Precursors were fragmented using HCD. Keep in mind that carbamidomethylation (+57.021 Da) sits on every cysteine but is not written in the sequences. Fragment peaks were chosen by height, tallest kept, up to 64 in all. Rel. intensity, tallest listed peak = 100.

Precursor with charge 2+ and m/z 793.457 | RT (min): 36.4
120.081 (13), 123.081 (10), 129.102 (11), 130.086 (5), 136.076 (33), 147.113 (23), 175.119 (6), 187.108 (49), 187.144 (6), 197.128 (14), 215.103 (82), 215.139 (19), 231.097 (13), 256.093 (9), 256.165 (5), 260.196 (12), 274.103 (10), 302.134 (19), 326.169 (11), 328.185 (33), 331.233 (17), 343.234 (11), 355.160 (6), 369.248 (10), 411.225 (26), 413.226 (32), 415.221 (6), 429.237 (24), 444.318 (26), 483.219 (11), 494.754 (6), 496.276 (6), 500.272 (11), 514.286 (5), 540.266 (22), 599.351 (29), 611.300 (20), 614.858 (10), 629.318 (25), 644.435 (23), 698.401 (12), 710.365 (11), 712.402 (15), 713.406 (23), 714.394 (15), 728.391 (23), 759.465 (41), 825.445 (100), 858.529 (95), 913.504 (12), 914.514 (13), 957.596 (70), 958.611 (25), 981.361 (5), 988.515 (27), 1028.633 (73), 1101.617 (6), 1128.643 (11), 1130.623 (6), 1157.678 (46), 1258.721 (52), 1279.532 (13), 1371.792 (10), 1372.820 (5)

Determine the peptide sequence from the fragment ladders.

The precursor has m/z 793.457 and charge 2+, which gives a neutral mass of 1584.899 Da.

In the y series, reading runs from the C-terminus and begins at water plus a proton (19.018):
y1 147.113: +128.095 = K
y2 260.196: +113.083 = L/I
y3 331.233: +71.037 = A
y4 444.318: +113.085 = L/I
y6 644.435: +200.117 = a gap consistent with L/I + S, or T + V
y7 759.465: +115.030 = D
y8 858.529: +99.064 = V
y9 957.596: +99.067 = V
y10 1028.633: +71.037 = A
y11 1157.678: +129.045 = E
y12 1258.721: +101.043 = T
Last y ion to whole peptide (MH+): 327.19 = an unread stretch

b ladder (N-terminus first), start = proton (1.007):
b2 215.103: +214.096 = a gap consistent with D + V
b3 328.185: +113.082 = L/I
b4 429.237: +101.052 = T
b6 629.318: +200.081 = a gap consistent with A + E

Sequence with mass gaps: {214.096}LTEAVVD{200.117}LALK. Read L as L or I.

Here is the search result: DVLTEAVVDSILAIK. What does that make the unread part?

The gap of 214.096 is DV, calculated 214.095.
The gap of 200.117 is SI, calculated 200.116.
The whole peptide comes to 1584.897 Da, against 1584.899 measured.

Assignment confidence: 99%
Labelled peaks:
y1-H2O 129.102
y1-NH3 130.086
y1 147.113
a2 187.108
internal-LT-CO 187.144
internal-LT-H2O 197.128
b2 215.103
internal-LT 215.139
internal-TE 231.097
y2 260.196
internal-TEA 302.134
b3 328.185
y3 331.233
b4-H2O 411.225
internal-LTEA 415.221
b4 429.237
y4 444.318
b5-H2O 540.266
b6-H2O 611.300
b6 629.318
y6 644.435
b7-H2O 710.365
y7 759.465
y8 858.529
y9 957.596
y10 1028.633
y11 1157.678
y12 1258.721